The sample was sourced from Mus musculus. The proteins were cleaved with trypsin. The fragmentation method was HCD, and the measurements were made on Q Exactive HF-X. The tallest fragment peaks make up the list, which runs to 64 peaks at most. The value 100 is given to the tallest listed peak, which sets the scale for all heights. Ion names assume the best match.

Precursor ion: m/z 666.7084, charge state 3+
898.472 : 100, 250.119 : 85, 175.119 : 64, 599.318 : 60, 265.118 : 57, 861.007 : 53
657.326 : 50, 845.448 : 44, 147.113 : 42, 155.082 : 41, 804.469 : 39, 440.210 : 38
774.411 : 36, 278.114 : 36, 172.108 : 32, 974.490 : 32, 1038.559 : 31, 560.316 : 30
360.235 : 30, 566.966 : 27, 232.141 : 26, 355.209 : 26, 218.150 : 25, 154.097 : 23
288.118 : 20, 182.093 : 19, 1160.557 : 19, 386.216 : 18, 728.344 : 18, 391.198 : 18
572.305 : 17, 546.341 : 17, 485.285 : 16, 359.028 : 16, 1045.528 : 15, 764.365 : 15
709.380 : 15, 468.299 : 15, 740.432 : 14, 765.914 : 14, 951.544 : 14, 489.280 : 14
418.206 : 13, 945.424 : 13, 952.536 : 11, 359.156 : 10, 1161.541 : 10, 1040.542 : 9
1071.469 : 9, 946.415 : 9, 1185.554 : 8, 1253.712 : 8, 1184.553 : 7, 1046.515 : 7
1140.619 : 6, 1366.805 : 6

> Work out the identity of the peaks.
{"y1": 147.113, "y2": 218.150, "y3": 355.209, "y14++": 804.469, "y15++": 861.007, "b2": 278.114, "b3": 391.198, "b12++": 709.380, "b13++": 765.914, "a2": 250.119}

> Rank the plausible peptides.
NYLKERGDQTVLILHAK
Posterior probability: 0.99